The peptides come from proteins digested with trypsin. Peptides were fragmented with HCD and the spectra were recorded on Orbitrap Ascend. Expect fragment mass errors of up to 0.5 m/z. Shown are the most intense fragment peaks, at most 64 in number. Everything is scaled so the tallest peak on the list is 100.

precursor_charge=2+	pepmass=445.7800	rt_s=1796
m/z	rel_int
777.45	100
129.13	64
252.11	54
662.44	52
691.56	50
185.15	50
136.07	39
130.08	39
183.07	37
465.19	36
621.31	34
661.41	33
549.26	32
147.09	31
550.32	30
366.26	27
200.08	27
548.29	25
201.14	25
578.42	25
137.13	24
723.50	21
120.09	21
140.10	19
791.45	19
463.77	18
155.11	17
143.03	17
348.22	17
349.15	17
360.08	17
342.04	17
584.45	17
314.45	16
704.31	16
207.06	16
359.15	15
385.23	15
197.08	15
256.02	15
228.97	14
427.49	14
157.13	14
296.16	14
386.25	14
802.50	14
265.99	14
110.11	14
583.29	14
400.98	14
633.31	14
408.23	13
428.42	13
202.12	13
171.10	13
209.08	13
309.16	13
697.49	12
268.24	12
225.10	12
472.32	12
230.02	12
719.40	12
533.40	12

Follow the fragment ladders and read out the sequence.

The 2+ precursor ion, m/z 445.7800, has neutral mass 889.545 Da.

In the y series, reading runs from the C-terminus and begins at water plus a proton (19.018):
y? 155.11: +136.09 = a gap, not read here
y? 252.11: +97.00 = P
y? 366.26: +114.15 = N
y? 465.19: +98.93 = V
y? 578.42: +113.23 = L/I
y? 691.56: +113.14 = L/I
Remaining mass between the last y ion and MH+: 198.99 = perhaps A + K/Q (order unknown)

So far the sequence reads <gap 198.99>LLVNP<gap 136.09>, with masses in place of the unread parts. Leu and Ile weigh the same, so both are written L.

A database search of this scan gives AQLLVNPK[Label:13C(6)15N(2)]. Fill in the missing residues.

- AQ: calculated 199.096, observed 198.99
- K[Label:13C(6)15N(2)]: calculated 136.109, observed 136.09
Calculated mass 889.548 Da; observed 889.545 Da.

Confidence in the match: 0.99
Fragment annotation: y1 155.11, b2-NH3 183.07, b2 200.08, y2 252.11, b3-NH3 296.16, y3-H2O 348.22, y3 366.26, b4-H2O 408.23, y4 465.19, y5 578.42, b6-H2O 621.31, y6 691.56, b7-NH3 719.40